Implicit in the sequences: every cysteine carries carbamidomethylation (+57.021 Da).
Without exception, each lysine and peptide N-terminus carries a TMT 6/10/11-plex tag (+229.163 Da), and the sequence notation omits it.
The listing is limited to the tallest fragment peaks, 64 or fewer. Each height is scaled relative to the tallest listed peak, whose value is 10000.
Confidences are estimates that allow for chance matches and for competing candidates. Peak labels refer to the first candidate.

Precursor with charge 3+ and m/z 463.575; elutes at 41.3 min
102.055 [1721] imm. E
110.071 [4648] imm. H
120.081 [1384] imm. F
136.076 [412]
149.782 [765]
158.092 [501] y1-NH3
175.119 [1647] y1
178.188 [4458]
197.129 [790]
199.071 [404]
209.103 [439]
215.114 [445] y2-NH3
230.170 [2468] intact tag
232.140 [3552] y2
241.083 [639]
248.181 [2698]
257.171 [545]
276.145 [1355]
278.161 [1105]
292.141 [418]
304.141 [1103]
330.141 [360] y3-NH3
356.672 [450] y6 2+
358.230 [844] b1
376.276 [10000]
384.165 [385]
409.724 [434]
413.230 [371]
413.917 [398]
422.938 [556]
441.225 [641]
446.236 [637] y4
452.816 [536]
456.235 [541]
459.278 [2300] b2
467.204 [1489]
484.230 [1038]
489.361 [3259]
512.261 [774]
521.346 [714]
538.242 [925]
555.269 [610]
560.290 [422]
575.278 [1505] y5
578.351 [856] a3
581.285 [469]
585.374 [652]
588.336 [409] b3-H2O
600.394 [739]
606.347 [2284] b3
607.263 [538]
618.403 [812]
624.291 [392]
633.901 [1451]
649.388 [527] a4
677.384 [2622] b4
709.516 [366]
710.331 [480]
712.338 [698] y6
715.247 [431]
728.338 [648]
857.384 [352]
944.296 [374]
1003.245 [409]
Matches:
1) QTFAHEVDGR - firm
Modifications: only the fixed ones
Matched intensity: 39%
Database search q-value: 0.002
Neutral mass: 1387.703 Da
Peptide ends: one end was not made by the enzyme
Stretches of unproven order: V7-D8

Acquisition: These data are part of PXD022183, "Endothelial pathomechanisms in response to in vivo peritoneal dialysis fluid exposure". This one is from Homo sapiens. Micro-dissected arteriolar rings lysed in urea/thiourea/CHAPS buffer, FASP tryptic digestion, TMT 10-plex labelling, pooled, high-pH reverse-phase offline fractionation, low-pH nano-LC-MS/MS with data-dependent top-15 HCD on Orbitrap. The peptides come from proteins digested with trypsin. Recorded with HCD fragmentation (instrument: Q Exactive).